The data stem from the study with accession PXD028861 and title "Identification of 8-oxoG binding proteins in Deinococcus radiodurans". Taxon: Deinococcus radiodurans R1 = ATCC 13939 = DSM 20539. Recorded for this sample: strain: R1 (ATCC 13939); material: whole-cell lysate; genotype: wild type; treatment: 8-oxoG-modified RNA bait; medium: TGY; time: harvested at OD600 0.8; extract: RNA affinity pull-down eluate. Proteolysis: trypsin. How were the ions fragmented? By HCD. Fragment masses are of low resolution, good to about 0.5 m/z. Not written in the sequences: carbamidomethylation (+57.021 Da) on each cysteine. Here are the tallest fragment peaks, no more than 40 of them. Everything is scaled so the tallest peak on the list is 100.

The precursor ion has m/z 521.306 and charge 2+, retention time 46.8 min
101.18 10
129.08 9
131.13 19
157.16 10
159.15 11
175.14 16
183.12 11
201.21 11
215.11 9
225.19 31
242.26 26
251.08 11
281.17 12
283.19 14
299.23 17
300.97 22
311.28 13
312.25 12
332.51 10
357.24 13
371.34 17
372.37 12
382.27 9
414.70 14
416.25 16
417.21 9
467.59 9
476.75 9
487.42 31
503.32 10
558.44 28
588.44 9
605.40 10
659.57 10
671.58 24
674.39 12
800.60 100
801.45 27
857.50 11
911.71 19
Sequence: IQELAAQIR (near certain, 99%)
Elemental formula: C45H80N14O14; Theoretical neutral mass: 1040.5978 Da; Share of listed intensity explained: 49%; Protein: Hypoxanthine phosphoribosyltransferase (DR_1376, Q9RUK8); Residues the ladder does not order: I1-Q2, Q7-I8
Matched peaks:
175.14 → y1
416.25 → y3
487.42 → y4
558.44 → y5
671.58 → y6
800.60 → y7
242.26 → b2
371.34 → b3
157.16 → y1-H2O
225.19 → b2-NH3
801.45 → y7 iso1